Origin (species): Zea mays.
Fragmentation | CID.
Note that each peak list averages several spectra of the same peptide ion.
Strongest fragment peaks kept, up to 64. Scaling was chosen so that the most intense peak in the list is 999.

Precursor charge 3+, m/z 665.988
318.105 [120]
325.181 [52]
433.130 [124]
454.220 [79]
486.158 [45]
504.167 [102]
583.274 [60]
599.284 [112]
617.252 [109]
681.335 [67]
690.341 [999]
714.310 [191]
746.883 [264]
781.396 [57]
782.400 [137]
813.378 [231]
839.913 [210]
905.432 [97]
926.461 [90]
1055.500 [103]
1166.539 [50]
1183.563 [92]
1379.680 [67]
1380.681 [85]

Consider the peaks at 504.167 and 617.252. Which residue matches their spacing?
Gap of 113.085 observed, consistent with residue mass 113.084 for leucine or isoleucine (L/I).

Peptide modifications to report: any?
No, none.

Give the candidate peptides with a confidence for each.
ADMDALPVQELVDWEHK
Confidence: high, 99%
Next best: nothing close

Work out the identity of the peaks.
y11^2	690.341
y12^2	746.883
b8	813.378
y14^2	839.913
b7	714.310
y13^2	782.400
b4	433.130
b3	318.105
y4	599.284
b6	617.252
y8	1055.500
b5	504.167
y15^2	905.432
b11	1183.563
y7	926.461
y11 isotope	1380.681
internal-PVQE	454.220
y11	1379.680
y11-H2O^2	681.335
y9-H2O^2	583.274
internal-PVQ	325.181
b5-H2O	486.158